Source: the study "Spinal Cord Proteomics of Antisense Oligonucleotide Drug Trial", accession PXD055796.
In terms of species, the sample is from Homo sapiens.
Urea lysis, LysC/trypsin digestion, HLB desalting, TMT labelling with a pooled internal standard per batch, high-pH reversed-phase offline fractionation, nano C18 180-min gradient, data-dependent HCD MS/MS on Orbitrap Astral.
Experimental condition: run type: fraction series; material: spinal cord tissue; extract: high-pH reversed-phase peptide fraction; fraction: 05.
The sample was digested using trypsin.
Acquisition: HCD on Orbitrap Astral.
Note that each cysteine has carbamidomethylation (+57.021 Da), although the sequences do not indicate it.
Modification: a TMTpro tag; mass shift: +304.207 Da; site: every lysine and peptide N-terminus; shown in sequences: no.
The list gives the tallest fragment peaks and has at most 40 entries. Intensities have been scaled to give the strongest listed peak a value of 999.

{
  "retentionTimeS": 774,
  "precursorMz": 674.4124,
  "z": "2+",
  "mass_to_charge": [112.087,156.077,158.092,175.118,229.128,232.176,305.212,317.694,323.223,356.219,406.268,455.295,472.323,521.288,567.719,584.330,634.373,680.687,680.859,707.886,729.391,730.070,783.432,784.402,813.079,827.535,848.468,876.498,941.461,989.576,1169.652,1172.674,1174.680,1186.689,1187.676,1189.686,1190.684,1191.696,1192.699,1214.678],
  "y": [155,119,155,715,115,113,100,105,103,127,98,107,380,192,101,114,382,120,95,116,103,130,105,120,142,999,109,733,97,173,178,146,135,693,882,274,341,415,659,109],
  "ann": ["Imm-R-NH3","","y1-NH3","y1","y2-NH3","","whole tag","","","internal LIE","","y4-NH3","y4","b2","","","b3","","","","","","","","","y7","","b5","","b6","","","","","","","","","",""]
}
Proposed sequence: TDLIELLAR
How sure: 99%
Formula: C54[13C]7H107N13[15N]2O18
Calculated mass: 1346.8094 Da
Precursor mass error: +0.6 ppm
Share of listed intensity explained: 43%
Bond coverage: 5 of 8
From protein: Protein furry homolog-like (FRYL, O94915)
Residues: 575-583
Observed mass: 1346.810 Da